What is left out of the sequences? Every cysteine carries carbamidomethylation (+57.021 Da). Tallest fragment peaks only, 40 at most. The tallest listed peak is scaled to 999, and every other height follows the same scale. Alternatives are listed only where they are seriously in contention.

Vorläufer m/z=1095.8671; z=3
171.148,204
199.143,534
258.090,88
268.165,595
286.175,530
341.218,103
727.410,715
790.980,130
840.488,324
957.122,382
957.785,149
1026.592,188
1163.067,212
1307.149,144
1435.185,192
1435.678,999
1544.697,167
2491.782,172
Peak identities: 727.410 [y7]; 840.488 [y8 +L]; 1026.592 [y10 +SV]; 1163.067 [y20++]; 1435.185 [y25++]; 199.143 [b2 +VV]; 286.175 [b3 +S]; 268.165 [b3-H2O]; 171.148 [a2]; 258.090 [int PC]
Suggested sequence: VVSMPCTSVYEQQDESYKQSVLPVEVGAR (confidence 90%)
Elemental formula: C141H225N37O49S2 | Precursor error: +3.1 ppm | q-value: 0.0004 | Protein match: Transketolase (tktA, Q9I5Y8) | Protein positions: 580-608 | Neutral mass: 3284.579 Da | Order not shown by the fragments: P5-V9, Y10-Q19, S20-V21, P23-R29

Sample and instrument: The sample was taken from Pseudomonas aeruginosa PAO1. Experimental condition: material: cells; medium: M9 minimal medium; time: 16 h (mid-log phase). Proteolysis was carried out with trypsin. What were the spectra measured on? Q Exactive.